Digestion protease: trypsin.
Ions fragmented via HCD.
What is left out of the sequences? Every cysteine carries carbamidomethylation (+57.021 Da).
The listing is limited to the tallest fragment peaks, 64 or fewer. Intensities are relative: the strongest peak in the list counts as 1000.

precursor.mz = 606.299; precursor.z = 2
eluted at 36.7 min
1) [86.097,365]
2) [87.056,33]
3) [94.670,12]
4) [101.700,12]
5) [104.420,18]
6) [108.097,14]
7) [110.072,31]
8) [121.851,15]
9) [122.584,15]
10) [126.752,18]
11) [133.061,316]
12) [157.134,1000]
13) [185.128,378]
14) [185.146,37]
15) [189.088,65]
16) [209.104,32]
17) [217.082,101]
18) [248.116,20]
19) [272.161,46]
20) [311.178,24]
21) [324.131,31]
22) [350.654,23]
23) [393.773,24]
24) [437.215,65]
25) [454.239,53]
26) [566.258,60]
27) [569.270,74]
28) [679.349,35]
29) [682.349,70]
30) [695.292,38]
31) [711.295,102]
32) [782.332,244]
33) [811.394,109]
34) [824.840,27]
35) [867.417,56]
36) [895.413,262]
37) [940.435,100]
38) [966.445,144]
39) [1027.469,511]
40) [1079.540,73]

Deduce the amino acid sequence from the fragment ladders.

A precursor at m/z 606.299 with charge 2+ means a neutral mass of 1210.583 Da.

y ladder as read from the C-terminus, with water plus a proton (19.018) as the base:
y1 133.061: +114.043 = N
y(n) 454.239: +321.178 = an open gap
y(n) 569.270: +115.031 = D
y(n) 682.349: +113.079 = L/I
y(n) 811.394: +129.045 = E
y(n) 940.435: +129.041 = E
y(n) 1027.469: +87.034 = S
Subtracting the last y ion from MH+: 184.12 = a gap (could be A + L/I, in either order)

b ladder (N-terminus first), start = proton (1.007):
b2 185.128: +184.121 = a gap (could be A + L/I, in either order)
b3 272.161: +87.033 = S
b(n) 895.413: +623.252 = an open gap
b(n) 966.445: +71.032 = A
b(n) 1079.540: +113.095 = L/I
MH+ - H2O - last b ion: 114.04 = N

From b 895.413, y 454.239 and the neutral mass: 137.05 = H

Together the steps give [gap 184.121]SEELDHALN, with each open stretch written as its mass. Leu and Ile weigh the same, so both are written L.

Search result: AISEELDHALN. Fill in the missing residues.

The gap of 184.121 is AI, calculated 184.121.
Peptide mass: 1210.583 Da (calculated).

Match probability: 0.99
Fragment annotation:
| m/z | ion |
|---|---|
| 157.13 | a(2) |
| 1027.47 | y(9) |
| 185.13 | b(2) |
| 86.10 | L/I immonium |
| 133.06 | y(1) |
| 895.41 | b(8) |
| 966.45 | b(9) |
| 811.39 | y(7) |
| 217.08 | int SE |
| 940.44 | y(8) |
| 569.27 | y(5) |
| 1079.54 | b(10) |
| 682.35 | y(6) |
| 437.22 | y(4)-NH3 |
| 189.09 | int SE-CO |
| 867.42 | a(8) |
| 454.24 | y(4) |
| 272.16 | b(3) |
| 87.06 | N immonium |
| 209.10 | int HA |
| 324.13 | int DHA |
| 110.07 | H immonium |